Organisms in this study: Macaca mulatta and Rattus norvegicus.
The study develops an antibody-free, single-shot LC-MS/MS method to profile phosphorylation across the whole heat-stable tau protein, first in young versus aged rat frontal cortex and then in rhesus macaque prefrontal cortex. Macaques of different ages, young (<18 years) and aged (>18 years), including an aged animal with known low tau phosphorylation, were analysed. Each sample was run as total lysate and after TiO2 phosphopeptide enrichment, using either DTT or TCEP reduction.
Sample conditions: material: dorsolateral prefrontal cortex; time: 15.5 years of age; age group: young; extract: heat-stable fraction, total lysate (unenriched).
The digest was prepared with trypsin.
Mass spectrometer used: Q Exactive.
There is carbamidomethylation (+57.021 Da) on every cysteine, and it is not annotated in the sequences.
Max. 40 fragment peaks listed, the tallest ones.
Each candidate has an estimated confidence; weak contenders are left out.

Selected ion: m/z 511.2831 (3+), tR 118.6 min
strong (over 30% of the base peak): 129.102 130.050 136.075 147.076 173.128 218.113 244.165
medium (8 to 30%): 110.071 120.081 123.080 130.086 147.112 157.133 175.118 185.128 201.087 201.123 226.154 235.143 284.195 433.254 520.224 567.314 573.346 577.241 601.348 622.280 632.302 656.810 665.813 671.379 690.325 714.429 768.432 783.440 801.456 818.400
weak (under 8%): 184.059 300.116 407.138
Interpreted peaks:
mz,ion
129.10,y1-H2O
130.09,y1-NH3
136.08,Imm-Y
147.11,y1
226.15,y2-H2O
244.17,y2
433.25,b3
573.35,a5
601.35,b5
632.30,y5
714.43,b6
783.44,b7-H2O
801.46,b7
818.40,y7
Rank 1: YRLPALSVQEMPK
Conf.: almost certain, 99%
Alternatives: none in contention
Mods: none
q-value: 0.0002